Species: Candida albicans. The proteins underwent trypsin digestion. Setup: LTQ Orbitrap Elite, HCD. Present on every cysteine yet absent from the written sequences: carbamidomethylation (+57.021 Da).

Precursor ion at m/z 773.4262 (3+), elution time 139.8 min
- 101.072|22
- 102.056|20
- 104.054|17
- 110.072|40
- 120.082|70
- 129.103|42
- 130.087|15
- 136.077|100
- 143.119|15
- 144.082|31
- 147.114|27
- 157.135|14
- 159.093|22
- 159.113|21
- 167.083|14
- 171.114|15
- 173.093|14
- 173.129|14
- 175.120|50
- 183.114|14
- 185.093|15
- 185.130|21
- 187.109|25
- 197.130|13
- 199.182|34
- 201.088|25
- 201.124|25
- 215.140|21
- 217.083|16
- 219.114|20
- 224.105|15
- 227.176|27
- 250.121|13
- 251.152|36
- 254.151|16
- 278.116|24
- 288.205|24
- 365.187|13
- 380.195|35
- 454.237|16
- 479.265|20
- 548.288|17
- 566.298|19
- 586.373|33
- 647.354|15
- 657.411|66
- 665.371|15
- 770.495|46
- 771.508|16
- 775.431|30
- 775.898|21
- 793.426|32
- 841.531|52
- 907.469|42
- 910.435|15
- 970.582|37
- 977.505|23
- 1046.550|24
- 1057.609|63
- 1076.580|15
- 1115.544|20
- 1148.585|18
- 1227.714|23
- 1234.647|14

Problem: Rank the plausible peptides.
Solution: {"LHEVSVQNPSGLSEALANALLR": "firm, 99%"}

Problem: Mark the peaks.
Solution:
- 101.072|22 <immonium Q>
- 102.056|20 <immonium E>
- 104.054|17 <?>
- 110.072|40 <immonium H>
- 120.082|70 <?>
- 129.103|42 <?>
- 130.087|15 <?>
- 136.077|100 <?>
- 143.119|15 <internal-GL-28>
- 144.082|31 <?>
- 147.114|27 <?>
- 157.135|14 <internal-AL-28>
- 159.093|22 <?>
- 159.113|21 <internal-VS-28>
- 167.083|14 <internal-PS-18>
- 171.114|15 <internal-GL>
- 173.093|14 <internal-EA-28>
- 173.129|14 <internal-LS-28>
- 175.120|50 <y1>
- 183.114|14 <internal-LS-18>
- 185.093|15 <internal-PS>
- 185.130|21 <internal-AL>
- 187.109|25 <internal-VS>
- 197.130|13 <?>
- 199.182|34 <internal-LL-28>
- 201.088|25 <internal-EA>
- 201.124|25 <internal-LS>
- 215.140|21 <?>
- 217.083|16 <internal-SE>
- 219.114|20 <?>
- 224.105|15 <?>
- 227.176|27 <internal-LL>
- 250.121|13 <?>
- 251.152|36 <b2>
- 254.151|16 <?>
- 278.116|24 <?>
- 288.205|24 <y2>
- 365.187|13 <?>
- 380.195|35 <b3>
- 454.237|16 <b8^2>
- 479.265|20 <b4>
- 548.288|17 <b5-18>
- 566.298|19 <b5>
- 586.373|33 <y5>
- 647.354|15 <b6-18>
- 657.411|66 <y6>
- 665.371|15 <b6>
- 770.495|46 <y7>
- 771.508|16 <?>
- 775.431|30 <?>
- 775.898|21 <?>
- 793.426|32 <b7>
- 841.531|52 <y8>
- 907.469|42 <b8>
- 910.435|15 <?>
- 970.582|37 <y9>
- 977.505|23 <?>
- 1046.550|24 <?>
- 1057.609|63 <y10>
- 1076.580|15 <?>
- 1115.544|20 <?>
- 1148.585|18 <b11>
- 1227.714|23 <y12>
- 1234.647|14 <?>